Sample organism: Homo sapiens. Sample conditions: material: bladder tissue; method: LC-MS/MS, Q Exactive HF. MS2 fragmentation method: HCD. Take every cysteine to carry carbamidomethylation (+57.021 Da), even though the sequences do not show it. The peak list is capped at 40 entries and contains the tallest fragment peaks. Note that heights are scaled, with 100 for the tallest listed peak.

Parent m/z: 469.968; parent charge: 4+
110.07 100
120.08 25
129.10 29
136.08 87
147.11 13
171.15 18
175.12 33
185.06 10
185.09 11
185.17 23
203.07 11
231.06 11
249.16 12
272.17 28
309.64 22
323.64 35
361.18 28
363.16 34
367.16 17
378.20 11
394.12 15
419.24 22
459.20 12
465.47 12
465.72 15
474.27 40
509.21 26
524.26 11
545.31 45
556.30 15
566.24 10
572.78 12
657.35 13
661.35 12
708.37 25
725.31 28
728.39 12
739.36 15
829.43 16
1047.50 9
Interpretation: HGQADHSPSMTATHFPR
Reliability: 0.99
Elemental formula: C79H117N27O25S; Intensity explained: 47%; Measured neutral mass: 1875.843 Da; Residues whose order the peaks leave open: H1-D5
Fragment annotation:
110.07 100 immonium H
120.08 25 immonium F
129.10 29 unknown
136.08 87 unknown
147.11 13 unknown
171.15 18 unknown
175.12 33 y1
185.06 10 unknown
185.09 11 SP internal
185.17 23 unknown
203.07 11 unknown
231.06 11 unknown
249.16 12 unknown
272.17 28 y2
309.64 22 unknown
323.64 35 b6++
361.18 28 unknown
363.16 34 unknown
367.16 17 b7++
378.20 11 unknown
394.12 15 unknown
419.24 22 y3
459.20 12 b9++
465.47 12 prec-H2O++++
465.72 15 prec-NH3++++
474.27 40 unknown
509.21 26 b5
524.26 11 y9++
545.31 45 unknown
556.30 15 y4
566.24 10 b11-H2O++
572.78 12 y10++
657.35 13 y5
661.35 12 unknown
708.37 25 unknown
725.31 28 unknown
728.39 12 y6
739.36 15 unknown
829.43 16 y7
1047.50 9 y9